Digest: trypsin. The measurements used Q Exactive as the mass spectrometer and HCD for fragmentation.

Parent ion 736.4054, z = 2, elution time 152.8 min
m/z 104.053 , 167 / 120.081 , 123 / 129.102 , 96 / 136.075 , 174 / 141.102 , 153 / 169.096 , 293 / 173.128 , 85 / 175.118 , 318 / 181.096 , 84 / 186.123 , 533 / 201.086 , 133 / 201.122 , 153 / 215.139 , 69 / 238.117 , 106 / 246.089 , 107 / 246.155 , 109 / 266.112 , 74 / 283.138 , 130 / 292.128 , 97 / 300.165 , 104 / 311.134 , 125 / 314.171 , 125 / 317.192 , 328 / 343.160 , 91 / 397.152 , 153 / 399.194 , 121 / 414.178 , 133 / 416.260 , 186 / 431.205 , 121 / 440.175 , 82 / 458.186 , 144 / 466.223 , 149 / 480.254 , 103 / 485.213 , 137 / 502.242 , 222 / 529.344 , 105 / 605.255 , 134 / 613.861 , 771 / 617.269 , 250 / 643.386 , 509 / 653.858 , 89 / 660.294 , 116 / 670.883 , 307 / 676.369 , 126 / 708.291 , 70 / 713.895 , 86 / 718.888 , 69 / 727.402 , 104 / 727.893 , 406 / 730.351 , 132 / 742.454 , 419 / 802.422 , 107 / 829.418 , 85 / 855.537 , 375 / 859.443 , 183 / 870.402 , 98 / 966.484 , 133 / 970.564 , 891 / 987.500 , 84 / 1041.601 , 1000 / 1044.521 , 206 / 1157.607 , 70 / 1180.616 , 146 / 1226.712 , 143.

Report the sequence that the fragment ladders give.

The precursor at m/z 736.4054, charge 2+, has a neutral mass of 1470.796 Da.

From a start of water plus a proton (19.018), the y ions read from the C-terminal end:
y1 175.118: +156.100 = R
y2 246.155: +71.037 = A
y3 317.192: +71.037 = A
y4 416.260: +99.068 = V
y5 529.344: +113.084 = L/I
y6 643.386: +114.042 = N
y7 742.454: +99.068 = V
y8 855.537: +113.083 = L/I
y9 970.564: +115.027 = D
y10 1041.601: +71.037 = A
y11 1226.712: +185.111 = K(+57.02)
Difference between MH+ and the last y ion: 245.09 = a gap (could be M + N, in either order)

b series, read from the N-terminus, starting from a proton (1.007):
b2 246.089: +245.082 = a gap (could be M + N, in either order)
b3 431.205: +185.116 = K(+57.02)
b4 502.242: +71.037 = A
b5 617.269: +115.027 = D
b6 730.351: +113.082 = L/I
b7 829.418: +99.067 = V

Combined: <245.082>K[Carbamidomethyl]ADLVNLVAAR. These steps give only the mass of each gap. L stands for leucine or isoleucine, which have the same mass.

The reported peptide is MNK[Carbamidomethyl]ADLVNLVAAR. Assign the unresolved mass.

245.082 = MN (calculated 245.083)
Total: 1470.798 Da calculated, 1470.796 Da from the precursor.

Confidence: good
Matched peaks:
- 175.12: y1
- 246.16: y2
- 317.19: y3
- 416.26: y4
- 529.34: y5
- 643.39: y6
- 742.45: y7
- 855.54: y8
- 970.56: y9
- 1041.60: y10
- 1226.71: y11
- 613.86: y11^2+
- 670.88: y12^2+
- 246.09: b2
- 431.21: b3
- 502.24: b4
- 617.27: b5
- 730.35: b6
- 829.42: b7
- 300.17: y3-NH3
- 414.18: b3-NH3
- 485.21: b4-NH3
- 727.40: parent-H2O^2+
- 727.89: parent-NH3^2+
- 104.05: imm M